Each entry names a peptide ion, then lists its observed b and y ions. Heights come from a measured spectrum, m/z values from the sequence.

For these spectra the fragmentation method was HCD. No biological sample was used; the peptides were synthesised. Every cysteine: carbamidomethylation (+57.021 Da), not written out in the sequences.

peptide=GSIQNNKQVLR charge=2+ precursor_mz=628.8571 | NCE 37
145.061	7	b2
175.119	53	y1
258.145	13	b3
288.203	29	y2
379.238	2	y6^2
386.203	3	b4
387.271	32	y3
436.259	5	y7^2
500.288	8	y8^2
515.330	43	y4
556.830	11	y9^2
600.346	5	y10^2
643.425	32	y5
742.384	1	b7
757.468	43	y6
870.443	3	b8
871.511	100	y7
969.511	1	b9
999.569	71	y8
1112.653	5	y9

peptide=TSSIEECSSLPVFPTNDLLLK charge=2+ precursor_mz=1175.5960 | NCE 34
147.113	5	y1
189.087	3	b2
260.197	8	y2
276.119	9	b3
373.281	6	y3
389.203	6	b4
486.365	10	y4
518.246	9	b5
601.392	6	y5
647.288	6	b6
807.319	4	b7
816.483	3	y7
913.535	75	y8
1060.604	33	y9
1159.672	4	y10
1256.725	100	y11
1369.809	8	y12
1456.841	6	y13
1543.873	5	y14
1703.904	4	y15

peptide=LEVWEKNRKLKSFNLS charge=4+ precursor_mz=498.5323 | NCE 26
106.050	55	y1
219.134	12	y2
243.134	54	b2
342.202	5	b3
480.245	2	y4
528.282	2	b4
550.642	9	y13^3
553.651	4	b13^3
583.665	69	y14^3
591.665	97	b14^3
592.333	43	b9^2
603.851	1	y10^2
626.679	70	y15^3
629.360	100	b15^3
648.875	1	b10^2
667.899	1	y11^2
732.420	4	y12^2
808.456	2	y7
825.460	4	y13^2
829.972	2	b13^2
886.994	12	b14^2

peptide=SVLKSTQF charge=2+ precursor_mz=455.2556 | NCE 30
166.086	65	y1
187.108	73	b2
294.145	8	y2
300.192	7	b3
395.193	3	y3
428.287	3	b4
482.225	5	y4
515.319	5	b5
610.320	25	y5
616.366	6	b6
723.404	100	y6
744.425	11	b7

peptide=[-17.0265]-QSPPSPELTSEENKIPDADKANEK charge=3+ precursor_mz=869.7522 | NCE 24
147.113	1	y1
296.124	17	b3
393.177	4	b4
480.209	21	b5
494.241	21	y9^2
589.330	4	y5
671.852	3	y12^2
706.304	4	b7
736.373	3	y13^2
754.349	3	b14^2
775.394	3	y7
800.894	3	y14^2
810.891	1	b15^2
819.388	4	b8
844.410	9	y15^2
890.421	1	y8
894.934	17	y16^2
920.436	4	b9
951.476	12	y17^2
952.450	1	b18^2
987.474	52	y9
1015.997	4	y18^2
1064.524	100	y19^2
1100.558	4	y10
1108.040	12	y20^2
1156.566	30	y21^2
1620.775	4	b15